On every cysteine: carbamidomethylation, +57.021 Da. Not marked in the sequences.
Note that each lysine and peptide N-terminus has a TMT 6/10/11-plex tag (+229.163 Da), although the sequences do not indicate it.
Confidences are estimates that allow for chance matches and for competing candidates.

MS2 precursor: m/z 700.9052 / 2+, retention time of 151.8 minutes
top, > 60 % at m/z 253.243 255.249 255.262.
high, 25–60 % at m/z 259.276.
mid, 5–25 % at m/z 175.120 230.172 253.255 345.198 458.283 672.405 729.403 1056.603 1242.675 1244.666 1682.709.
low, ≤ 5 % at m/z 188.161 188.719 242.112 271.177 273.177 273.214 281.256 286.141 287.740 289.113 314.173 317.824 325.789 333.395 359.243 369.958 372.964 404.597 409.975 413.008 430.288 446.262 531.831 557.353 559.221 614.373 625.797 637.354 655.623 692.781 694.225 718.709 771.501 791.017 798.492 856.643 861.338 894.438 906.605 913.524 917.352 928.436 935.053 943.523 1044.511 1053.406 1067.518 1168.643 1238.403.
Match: DIVGDLAEAIR
Chance of being right: 90%
Calculated mass: 1399.7874 Da
Precursor error: +6.0 ppm
Intensity explained: 21%
Cleavages seen: 8 of 10
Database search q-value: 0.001
Order not fixed by the main ion series: L6-A7, A9-I10
Assignments: 175.120 [y1] | 230.172 [whole tag] | 271.177 [y2-NH3] | 345.198 [b1] | 359.243 [y3] | 430.288 [a2] | 458.283 [b2] | 557.353 [b3] | 614.373 [b4] | 672.405 [y6] | 729.403 [b5] | 913.524 [b7] | 943.523 [y9] | 1056.603 [y10]

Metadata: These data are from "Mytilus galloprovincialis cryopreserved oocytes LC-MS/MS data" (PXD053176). In terms of species, the sample is from Mytilus galloprovincialis. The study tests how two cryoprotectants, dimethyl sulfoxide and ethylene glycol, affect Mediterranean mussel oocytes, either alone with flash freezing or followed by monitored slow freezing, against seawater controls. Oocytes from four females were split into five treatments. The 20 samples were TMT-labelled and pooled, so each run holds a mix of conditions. The sample: material: oocytes; multiplexed conditions: seawater control, DMSO 1.5 M, ethylene glycol 1.5 M, each cryoprotectant with flash freezing or monitored slow freezing; fraction: 3. Proteolytic enzyme: trypsin. What were the spectra measured on? LTQ Orbitrap Elite.